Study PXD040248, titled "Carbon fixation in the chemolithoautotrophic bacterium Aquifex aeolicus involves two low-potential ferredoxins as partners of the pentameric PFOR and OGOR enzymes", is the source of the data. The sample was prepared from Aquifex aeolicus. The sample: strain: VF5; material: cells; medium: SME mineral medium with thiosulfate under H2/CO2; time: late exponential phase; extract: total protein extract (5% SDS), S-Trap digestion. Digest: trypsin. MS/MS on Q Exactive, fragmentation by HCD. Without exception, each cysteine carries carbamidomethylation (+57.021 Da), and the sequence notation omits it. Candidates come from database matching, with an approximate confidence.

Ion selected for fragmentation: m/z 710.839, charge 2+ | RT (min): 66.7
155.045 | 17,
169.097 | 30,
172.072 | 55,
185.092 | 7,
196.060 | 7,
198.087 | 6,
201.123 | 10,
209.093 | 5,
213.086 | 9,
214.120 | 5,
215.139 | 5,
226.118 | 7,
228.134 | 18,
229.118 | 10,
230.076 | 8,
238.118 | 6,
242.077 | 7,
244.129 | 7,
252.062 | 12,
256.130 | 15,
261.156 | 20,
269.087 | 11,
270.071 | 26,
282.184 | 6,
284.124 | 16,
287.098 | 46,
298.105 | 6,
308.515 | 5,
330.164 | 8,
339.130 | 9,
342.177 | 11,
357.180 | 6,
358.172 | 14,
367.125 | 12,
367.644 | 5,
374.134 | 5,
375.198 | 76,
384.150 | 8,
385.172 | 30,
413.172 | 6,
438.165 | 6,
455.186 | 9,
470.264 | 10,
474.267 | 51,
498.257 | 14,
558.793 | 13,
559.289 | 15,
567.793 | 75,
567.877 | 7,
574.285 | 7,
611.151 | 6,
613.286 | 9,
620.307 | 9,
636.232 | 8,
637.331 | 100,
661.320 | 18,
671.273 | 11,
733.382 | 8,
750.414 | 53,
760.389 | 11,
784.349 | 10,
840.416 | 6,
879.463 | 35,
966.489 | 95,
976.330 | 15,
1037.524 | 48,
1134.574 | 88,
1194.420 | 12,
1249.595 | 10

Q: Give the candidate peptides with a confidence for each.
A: GNDPASEIYVNNK
Estimated confidence: 0.99

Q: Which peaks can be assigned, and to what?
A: {"b2-NH3": 155.045, "int PA": 169.097, "b2": 172.072, "int DP-CO": 185.092, "int DP": 213.086, "int VN": 214.120, "int ND": 230.076, "int PAS-H2O": 238.118, "y2-NH3": 244.129, "int PAS": 256.130, "y2": 261.156, "b3-H2O": 269.087, "b3-NH3": 270.071, "int DPA": 284.124, "b3": 287.098, "int SEI": 330.164, "y3-NH3": 358.172, "b4-NH3": 367.125, "y3": 375.198, "b4": 384.150, "int PASE": 385.172, "b5-NH3": 438.165, "b5": 455.186, "y4": 474.267, "int PASEI": 498.257, "y10-H2O^2": 558.793, "y10-H2O^2 isotope": 559.289, "y10^2": 567.793, "y5-NH3": 620.307, "y5": 637.331, "int PASEIY": 661.320, "y6-NH3": 733.382, "y6": 750.414, "b8": 784.349, "y7": 879.463, "y8": 966.489, "y9": 1037.524, "y10": 1134.574, "y11": 1249.595}

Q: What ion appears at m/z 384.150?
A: m/z: 384.150 | Ion: b4 | Description: the first 4 residues (GNDP), charge 1+